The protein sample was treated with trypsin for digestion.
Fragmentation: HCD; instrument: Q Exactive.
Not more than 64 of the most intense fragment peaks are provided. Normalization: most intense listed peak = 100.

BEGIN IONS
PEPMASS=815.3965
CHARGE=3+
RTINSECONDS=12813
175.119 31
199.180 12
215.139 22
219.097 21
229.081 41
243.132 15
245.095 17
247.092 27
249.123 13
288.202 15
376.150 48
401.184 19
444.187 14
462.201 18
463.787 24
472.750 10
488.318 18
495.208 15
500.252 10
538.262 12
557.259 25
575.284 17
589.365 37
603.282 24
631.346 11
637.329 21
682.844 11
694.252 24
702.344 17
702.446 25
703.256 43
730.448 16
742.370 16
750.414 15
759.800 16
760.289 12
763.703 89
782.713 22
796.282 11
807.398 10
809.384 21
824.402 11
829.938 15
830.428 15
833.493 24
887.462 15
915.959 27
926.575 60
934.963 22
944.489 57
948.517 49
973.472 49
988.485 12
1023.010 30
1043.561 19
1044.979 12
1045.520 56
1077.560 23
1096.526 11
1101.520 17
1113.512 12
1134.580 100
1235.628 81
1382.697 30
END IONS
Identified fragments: 175.12 y1 +R, 538.26 y4 +FTD, 637.33 y5 +V, 750.41 y6 +I, 944.49 y8 +GH, 472.75 y8^2, 1043.56 y9 +V, 829.94 y15^2, 915.96 y17^2 +GD, 401.18 b4, 500.25 b5 +V
Top hit: VGPM(+15.99)VNGDGLATSWVGHIVFTDR
P(correct): 85%
Competing matches: anything else (prob. 15%)
Monoisotopic mass: 2443.1954 Da; Intensity explained: 15%; Bond coverage: 10 of 22; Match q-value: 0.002